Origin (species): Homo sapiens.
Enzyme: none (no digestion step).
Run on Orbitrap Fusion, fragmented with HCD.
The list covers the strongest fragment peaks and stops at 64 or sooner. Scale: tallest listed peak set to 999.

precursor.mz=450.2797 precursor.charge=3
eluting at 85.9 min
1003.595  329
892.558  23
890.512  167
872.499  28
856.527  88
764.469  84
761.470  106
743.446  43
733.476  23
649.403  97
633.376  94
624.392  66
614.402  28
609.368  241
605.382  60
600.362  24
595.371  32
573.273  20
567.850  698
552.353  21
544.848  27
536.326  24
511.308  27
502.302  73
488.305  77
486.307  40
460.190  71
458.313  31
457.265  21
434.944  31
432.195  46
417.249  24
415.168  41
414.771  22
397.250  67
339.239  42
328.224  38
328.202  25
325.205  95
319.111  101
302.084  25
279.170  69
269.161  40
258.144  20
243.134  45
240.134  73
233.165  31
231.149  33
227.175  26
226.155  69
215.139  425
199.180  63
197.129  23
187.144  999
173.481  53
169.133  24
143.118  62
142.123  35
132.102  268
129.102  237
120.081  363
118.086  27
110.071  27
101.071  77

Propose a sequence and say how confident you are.
1. TLLEKPKLFFI 0.99

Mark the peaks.
a2+ = 187.14; y9++ = 567.85; b2+ = 215.14; F immonium = 120.08; y8-H2O+ = 1003.60; y1+ = 132.10; b10++ = 609.37; int. PKLFF = 633.38; y6+ = 764.47; int. EK-H2O = 240.13; y8-H2O++ = 502.30; int. KP = 226.16; y2+ = 279.17; y10++ = 624.39; int. LL-CO = 199.18; int. LE = 243.13; int. PKL = 339.24; int. PKLF = 486.31; b3+ = 328.22; y8++ = 511.31; int. LL = 227.18; b10-H2O++ = 600.36; int. KLFF = 536.33; y7+ = 892.56; b2-H2O+ = 197.13; b4+ = 457.27; int. EK = 258.14

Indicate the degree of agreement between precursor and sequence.
The theoretical m/z is 450.2795, which gives an error of +0.5 ppm.

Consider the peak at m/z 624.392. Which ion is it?
The peak at m/z 624.392 is assigned to y10++, which represents the last 10 residues (LLEKPKLFFI), charge 2+.